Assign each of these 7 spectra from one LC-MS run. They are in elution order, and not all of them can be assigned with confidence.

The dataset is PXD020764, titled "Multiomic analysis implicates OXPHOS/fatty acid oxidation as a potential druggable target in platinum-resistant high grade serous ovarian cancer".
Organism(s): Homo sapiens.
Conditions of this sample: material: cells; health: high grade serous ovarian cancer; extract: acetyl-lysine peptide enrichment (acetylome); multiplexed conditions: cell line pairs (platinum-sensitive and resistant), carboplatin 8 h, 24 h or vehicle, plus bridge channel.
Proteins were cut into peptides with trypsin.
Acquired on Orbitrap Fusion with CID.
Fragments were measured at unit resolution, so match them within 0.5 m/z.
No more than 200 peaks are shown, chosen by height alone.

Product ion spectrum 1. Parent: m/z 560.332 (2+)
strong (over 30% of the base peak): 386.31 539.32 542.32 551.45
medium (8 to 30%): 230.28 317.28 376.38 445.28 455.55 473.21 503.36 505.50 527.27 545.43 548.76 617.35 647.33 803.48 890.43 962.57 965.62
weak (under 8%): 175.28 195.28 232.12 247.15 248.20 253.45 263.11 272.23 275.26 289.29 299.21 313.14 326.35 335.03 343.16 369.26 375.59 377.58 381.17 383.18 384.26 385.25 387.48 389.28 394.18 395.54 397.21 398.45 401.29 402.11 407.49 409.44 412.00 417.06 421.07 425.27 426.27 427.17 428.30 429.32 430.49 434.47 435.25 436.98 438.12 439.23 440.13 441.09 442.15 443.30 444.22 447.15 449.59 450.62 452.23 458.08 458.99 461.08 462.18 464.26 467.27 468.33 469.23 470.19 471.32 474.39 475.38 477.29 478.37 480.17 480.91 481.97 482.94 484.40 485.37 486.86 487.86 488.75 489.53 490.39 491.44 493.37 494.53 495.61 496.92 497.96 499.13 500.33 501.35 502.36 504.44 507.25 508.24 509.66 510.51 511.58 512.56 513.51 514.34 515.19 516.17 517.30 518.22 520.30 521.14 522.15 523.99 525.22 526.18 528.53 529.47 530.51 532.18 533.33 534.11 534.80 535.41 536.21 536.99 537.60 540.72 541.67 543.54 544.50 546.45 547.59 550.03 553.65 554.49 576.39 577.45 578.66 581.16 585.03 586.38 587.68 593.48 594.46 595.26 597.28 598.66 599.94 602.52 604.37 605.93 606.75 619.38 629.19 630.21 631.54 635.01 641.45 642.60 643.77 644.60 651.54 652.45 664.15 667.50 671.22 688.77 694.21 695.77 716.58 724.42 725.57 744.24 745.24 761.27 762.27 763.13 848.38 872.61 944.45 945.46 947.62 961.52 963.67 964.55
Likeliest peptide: no reliable match

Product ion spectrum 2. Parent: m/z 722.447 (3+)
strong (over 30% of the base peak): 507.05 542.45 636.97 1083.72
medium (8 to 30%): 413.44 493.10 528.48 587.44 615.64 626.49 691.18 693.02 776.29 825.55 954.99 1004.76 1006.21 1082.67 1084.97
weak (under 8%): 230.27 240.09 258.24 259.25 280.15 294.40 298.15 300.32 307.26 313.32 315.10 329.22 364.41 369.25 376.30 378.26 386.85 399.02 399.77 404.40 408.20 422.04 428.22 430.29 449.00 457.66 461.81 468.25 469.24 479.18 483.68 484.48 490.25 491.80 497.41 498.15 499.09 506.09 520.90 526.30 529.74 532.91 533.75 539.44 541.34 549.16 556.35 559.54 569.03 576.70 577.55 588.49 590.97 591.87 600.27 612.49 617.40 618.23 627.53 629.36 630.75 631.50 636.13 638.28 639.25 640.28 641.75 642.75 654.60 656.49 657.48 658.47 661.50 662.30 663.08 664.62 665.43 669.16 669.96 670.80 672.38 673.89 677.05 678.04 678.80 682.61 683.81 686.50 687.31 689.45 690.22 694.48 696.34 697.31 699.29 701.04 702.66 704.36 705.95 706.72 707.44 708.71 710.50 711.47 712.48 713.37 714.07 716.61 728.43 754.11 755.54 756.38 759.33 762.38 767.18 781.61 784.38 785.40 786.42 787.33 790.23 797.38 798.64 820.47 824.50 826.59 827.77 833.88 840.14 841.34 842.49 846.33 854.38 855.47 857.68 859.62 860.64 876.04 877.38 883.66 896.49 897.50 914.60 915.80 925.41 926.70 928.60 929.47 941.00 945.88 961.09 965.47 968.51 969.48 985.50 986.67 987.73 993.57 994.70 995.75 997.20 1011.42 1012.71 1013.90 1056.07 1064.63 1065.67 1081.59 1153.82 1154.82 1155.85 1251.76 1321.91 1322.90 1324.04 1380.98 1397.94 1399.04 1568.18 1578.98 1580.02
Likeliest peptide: no peptide assigned

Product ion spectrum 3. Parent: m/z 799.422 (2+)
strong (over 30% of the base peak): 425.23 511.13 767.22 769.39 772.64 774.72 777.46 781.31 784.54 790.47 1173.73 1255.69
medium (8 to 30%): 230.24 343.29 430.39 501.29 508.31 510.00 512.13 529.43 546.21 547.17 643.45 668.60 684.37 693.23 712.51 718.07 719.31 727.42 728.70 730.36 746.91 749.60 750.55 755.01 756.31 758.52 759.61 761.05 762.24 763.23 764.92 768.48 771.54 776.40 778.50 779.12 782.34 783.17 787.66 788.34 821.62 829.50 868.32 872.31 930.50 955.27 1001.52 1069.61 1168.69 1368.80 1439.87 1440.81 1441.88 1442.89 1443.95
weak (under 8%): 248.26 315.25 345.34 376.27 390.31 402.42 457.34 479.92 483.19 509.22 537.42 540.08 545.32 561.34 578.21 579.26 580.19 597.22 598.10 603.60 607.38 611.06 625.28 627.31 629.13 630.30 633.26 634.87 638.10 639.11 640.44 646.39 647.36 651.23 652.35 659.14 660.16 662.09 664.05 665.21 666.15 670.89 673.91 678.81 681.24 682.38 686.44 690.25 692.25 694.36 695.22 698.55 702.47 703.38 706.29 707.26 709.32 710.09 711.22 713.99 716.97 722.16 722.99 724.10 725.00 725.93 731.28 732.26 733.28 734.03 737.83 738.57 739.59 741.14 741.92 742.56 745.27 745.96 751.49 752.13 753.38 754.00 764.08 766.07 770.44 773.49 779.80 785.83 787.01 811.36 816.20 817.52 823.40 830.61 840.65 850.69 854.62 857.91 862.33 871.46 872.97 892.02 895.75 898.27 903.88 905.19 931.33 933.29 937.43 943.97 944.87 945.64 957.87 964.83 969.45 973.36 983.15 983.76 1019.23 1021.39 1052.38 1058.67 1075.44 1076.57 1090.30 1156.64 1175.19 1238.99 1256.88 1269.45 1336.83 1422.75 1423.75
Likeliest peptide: none found

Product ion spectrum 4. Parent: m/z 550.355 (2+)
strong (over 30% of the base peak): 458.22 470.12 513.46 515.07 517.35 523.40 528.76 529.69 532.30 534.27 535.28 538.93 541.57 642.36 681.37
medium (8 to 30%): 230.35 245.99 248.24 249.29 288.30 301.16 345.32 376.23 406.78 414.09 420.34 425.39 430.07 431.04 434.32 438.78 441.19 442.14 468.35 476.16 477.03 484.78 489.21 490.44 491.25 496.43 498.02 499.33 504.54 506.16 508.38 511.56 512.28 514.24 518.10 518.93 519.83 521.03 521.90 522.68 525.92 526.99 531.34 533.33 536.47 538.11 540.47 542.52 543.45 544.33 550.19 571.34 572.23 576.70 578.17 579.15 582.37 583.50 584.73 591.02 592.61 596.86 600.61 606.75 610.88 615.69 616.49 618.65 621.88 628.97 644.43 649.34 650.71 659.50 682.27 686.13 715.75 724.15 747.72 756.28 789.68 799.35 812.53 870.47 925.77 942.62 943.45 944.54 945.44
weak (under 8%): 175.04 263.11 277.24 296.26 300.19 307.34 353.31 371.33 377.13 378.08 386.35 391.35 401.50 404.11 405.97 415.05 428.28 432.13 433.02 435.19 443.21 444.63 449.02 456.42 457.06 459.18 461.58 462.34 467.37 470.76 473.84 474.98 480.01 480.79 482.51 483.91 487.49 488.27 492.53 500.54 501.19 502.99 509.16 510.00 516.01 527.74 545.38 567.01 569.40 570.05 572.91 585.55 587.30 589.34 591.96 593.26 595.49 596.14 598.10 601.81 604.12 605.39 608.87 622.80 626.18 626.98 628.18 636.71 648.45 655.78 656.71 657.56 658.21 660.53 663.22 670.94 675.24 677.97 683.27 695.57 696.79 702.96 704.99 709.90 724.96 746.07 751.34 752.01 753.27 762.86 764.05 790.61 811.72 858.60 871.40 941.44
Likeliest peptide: (tmt)-AIVEK(ac)LR
Match probability: 60%
Peak labels: y1 175.04 | y2 288.30 | y3 458.22 | y4 587.30 | y6 799.35 | b1 301.16 | b3 513.46 | b4 642.36 | b5 812.53 | a2 386.35 | precursor-H2O^2 541.57 | y3 iso1 459.18

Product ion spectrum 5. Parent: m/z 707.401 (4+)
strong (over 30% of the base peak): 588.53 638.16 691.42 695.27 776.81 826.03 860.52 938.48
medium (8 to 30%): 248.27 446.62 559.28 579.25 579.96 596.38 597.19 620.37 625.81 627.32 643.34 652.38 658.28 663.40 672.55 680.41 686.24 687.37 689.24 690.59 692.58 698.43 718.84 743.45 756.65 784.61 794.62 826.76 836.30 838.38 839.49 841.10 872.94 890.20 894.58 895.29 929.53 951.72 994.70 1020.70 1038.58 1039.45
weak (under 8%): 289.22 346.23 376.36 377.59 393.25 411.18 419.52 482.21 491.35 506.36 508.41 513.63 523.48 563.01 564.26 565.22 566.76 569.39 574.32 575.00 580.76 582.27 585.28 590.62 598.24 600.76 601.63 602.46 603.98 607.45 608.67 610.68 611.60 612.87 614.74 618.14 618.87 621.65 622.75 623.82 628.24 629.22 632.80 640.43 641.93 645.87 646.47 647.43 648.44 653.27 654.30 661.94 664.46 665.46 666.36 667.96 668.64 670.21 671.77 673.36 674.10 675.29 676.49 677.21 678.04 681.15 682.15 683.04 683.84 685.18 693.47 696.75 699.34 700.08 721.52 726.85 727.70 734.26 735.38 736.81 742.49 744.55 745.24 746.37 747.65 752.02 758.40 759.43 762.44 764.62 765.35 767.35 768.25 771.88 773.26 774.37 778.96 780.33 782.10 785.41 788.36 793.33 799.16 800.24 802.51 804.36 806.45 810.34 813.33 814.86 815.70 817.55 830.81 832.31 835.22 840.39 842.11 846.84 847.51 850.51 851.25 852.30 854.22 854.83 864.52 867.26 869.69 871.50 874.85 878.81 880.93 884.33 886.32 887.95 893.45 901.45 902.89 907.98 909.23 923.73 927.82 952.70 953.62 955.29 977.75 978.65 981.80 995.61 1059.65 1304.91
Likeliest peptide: unknown

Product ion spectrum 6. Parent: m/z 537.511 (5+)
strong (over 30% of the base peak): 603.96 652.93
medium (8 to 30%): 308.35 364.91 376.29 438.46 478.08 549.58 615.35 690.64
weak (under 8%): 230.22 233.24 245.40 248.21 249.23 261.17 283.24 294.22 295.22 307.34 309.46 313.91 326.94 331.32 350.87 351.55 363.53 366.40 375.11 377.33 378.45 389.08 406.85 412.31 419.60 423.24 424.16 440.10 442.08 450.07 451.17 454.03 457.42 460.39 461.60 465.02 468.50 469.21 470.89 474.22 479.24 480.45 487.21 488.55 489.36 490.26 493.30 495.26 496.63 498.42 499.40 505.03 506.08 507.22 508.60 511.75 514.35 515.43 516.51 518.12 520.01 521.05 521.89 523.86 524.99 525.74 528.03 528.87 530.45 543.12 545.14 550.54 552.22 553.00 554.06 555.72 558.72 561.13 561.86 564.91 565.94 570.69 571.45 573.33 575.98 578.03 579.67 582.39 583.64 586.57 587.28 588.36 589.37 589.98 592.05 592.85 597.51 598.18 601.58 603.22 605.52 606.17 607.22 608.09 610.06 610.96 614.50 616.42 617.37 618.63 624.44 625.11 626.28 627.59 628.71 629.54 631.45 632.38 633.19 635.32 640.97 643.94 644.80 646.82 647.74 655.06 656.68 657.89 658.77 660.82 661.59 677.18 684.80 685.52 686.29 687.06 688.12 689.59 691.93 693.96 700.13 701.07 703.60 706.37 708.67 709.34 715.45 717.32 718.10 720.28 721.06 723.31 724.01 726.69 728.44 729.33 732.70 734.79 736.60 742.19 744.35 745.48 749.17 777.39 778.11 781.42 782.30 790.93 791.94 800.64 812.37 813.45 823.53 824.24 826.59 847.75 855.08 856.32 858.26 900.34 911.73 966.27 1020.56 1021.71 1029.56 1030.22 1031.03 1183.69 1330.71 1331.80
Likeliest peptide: unidentified

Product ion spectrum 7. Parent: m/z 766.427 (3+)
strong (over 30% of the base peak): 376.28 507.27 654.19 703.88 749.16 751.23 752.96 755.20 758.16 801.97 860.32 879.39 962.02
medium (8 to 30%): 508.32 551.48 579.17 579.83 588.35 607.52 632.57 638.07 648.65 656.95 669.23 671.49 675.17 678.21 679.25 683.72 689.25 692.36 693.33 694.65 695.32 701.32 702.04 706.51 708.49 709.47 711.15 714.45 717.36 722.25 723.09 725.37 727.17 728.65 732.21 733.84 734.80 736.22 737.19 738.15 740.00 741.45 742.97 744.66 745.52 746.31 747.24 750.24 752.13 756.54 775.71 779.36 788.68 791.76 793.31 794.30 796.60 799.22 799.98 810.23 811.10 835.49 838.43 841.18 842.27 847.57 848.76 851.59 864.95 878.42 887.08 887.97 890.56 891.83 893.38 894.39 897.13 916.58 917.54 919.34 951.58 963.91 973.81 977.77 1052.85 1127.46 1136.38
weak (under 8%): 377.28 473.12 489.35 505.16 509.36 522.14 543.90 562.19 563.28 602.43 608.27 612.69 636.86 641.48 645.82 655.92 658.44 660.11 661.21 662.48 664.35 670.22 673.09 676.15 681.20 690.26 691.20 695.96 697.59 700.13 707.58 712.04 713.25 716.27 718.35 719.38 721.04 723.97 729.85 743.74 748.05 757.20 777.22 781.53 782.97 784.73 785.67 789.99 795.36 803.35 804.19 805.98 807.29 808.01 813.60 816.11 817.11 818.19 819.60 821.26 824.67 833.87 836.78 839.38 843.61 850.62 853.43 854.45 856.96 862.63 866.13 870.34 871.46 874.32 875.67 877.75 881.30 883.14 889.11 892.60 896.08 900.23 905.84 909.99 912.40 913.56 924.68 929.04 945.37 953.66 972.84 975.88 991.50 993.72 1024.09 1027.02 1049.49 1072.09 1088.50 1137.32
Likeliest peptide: unidentified